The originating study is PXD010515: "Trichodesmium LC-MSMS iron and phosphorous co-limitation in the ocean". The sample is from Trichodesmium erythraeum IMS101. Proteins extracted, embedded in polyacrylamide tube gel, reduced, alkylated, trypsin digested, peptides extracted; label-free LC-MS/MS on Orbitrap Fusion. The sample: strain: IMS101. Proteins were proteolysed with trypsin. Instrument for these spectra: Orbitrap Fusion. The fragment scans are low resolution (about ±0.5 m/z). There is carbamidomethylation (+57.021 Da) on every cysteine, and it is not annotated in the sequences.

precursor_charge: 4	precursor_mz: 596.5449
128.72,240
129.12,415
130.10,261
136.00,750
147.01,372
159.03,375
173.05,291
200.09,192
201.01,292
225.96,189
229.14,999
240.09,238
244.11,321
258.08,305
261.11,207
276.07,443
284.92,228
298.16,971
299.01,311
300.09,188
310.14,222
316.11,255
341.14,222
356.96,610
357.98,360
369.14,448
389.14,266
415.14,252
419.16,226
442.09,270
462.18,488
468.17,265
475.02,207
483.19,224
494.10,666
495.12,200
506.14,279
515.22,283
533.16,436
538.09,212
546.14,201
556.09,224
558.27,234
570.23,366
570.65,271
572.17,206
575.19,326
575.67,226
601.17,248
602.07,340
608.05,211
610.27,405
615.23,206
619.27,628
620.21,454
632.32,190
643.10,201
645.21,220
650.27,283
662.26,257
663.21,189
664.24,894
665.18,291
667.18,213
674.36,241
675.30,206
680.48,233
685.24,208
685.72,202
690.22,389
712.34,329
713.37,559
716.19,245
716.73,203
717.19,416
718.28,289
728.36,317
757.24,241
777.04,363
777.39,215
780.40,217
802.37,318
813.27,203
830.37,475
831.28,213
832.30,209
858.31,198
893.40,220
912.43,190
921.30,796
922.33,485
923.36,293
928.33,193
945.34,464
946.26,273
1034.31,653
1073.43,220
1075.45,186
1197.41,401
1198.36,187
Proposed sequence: LSFRDPNLDKYIGSDEAWEK, 0.99
Bond coverage: 13 of 19; Protein: Threonine--tRNA ligase (thrS, Q115S7); Residues: 387-406; Organism: Trichodesmium erythraeum; Measured neutral mass: 2382.150 Da; Residues whose order the peaks leave open: L1-S2, F3-D5, L8-K10, G13-S14
Peak identities: 921.30: y8 | 136.00: Y immonium | 1034.31: y9 | 619.27: b5 | 462.18: y3 | 922.33: y8+i | 830.37: b7 | 276.07: y2 | 533.16: y4 | 1197.41: y10 | 159.03: W immonium | 147.01: y1 | 728.36: y18^3 | 201.01: b2 | 173.05: a2 | 515.22: y4-18 | 389.14: y6^2 | 662.26: y5 | 716.19: b6 | 310.14: b5^2 | 645.21: y5-17 | 777.39: y13^2 or y6 | 831.28: b7+i | 813.27: b7-17 | 1198.36: y10+i